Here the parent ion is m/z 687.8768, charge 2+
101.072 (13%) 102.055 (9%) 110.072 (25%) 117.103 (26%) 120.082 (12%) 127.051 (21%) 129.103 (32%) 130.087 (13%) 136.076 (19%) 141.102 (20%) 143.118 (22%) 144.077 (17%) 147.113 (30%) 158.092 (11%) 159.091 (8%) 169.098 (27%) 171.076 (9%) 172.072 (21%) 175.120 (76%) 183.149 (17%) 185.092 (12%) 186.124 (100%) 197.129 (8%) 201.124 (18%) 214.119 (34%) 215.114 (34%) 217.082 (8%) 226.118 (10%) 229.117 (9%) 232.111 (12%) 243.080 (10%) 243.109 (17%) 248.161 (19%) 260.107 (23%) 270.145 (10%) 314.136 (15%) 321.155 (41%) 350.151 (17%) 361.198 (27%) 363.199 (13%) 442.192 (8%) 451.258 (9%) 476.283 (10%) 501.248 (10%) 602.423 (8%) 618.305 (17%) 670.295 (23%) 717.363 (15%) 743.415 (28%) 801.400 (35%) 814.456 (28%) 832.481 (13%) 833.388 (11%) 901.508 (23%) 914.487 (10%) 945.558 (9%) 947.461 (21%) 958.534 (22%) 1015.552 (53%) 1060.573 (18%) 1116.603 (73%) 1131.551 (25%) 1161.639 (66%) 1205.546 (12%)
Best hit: NVTDIDDKIITK (99%)
PTMs: none | Chemical formula: C59H103N15O22 | Calculated monoisotopic mass: 1373.7402 Da | Precursor mass error: -0.8 ppm | Bonds covered: 6 of 11 | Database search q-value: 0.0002 | Organism: Streptomyces rimosus | Observed mass: 1373.739 Da
Peak annotations: 129.103: y1-H2O, 130.087: y1-NH3, 147.113: y1, 186.124: a2, 214.119: b2, 248.161: y2, 602.423: y5, 832.481: y7, 945.558: y8, 1161.639: y10

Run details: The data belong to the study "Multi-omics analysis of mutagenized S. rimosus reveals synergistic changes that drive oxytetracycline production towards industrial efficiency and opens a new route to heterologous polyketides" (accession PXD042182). Sample: Streptomyces rimosus subsp. rimosus. The sample: material: cells. Proteolysis was carried out with trypsin. Analysis was carried out on Q Exactive HF. Fragments with a clear isotope pattern were recalculated as singly charged ions.